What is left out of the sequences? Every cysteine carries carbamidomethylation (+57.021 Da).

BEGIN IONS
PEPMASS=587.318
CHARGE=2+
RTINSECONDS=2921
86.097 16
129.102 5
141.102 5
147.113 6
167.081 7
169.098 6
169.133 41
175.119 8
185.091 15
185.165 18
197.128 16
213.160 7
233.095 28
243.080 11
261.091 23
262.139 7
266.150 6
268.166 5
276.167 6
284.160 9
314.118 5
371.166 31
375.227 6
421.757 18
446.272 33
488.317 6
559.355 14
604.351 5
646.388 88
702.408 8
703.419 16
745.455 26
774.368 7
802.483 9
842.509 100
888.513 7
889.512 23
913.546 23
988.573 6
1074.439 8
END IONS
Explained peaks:
175.119	y1
276.167	y2
446.272	y4
559.355	y5
646.388	y6
745.455	y7
842.509	y8
421.757	y8++
913.546	y9
261.091	b2
243.080	b2-H2O
314.118	b3-H2O
233.095	a2
141.102	int. AP-CO
169.098	int. AP
169.133	int. PV-CO
197.128	int. PV
266.150	int. PVS-H2O
268.166	int. APV
284.160	int. PVS
86.097	imm. L/I
Proposed sequence: EMAPVSIGITR (confidence 99%)
Modifications: none; Chemical formula: C50H88N14O16S; Bond coverage: 8 of 10; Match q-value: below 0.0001; Protein match: Beta-mannosidase B (SMACR_01576, A0A8S8ZWR7); Taxon: Sordaria macrospora; Measured neutral mass: 1172.621 Da

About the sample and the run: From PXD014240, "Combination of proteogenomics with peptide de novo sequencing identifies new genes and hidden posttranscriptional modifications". The sample derives from Sordaria macrospora. Protease: trypsin.